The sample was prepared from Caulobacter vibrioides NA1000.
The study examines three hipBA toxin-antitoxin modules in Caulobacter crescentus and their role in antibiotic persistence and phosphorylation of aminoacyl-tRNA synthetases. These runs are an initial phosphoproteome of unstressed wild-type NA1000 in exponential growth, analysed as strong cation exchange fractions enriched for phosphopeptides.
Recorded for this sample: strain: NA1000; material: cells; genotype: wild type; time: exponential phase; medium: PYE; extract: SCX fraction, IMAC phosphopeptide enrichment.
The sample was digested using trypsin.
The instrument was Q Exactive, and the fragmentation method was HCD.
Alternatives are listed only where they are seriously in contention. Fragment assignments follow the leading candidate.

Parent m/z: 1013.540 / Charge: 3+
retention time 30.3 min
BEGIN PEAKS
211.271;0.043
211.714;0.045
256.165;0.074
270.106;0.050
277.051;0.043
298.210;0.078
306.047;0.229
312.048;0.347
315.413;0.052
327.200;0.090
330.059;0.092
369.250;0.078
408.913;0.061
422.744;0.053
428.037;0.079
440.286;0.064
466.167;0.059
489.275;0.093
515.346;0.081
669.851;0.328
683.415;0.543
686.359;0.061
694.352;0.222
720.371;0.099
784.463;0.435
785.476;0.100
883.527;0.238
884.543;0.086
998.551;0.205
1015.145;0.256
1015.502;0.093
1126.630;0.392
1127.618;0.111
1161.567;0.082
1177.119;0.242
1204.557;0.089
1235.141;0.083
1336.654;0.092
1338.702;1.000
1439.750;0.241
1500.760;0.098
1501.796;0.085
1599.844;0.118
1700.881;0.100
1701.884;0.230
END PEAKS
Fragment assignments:
1338.702	y14
683.415	y7
784.463	y8
1126.630	y12
669.851	y14++
1177.119	y23++
1439.750	y15
883.527	y9
694.352	b13++
998.551	y10
1599.844	b15
1700.881	b16
720.371	y15++
1500.760	b14
327.200	internal ALAA
369.250	b4
298.210	b3
256.165	internal ALA
440.286	b5
686.359	b7
270.106	internal PDG
Proposed peptide: LALAAMDPTARFEIVTPDGADVTPGAVLAR
Estimated probability: 90%
Chemical formula: C134H220N36O42S
Explained intensity: 65%
Bond coverage: 13 of 29
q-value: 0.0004
Species: Caulobacter vibrioides
Measured neutral mass: 3037.598 Da
Order not fixed by the main ion series: L1-L3, M6-D7, P8-E13, P17-D18, G19-A20, P24-R30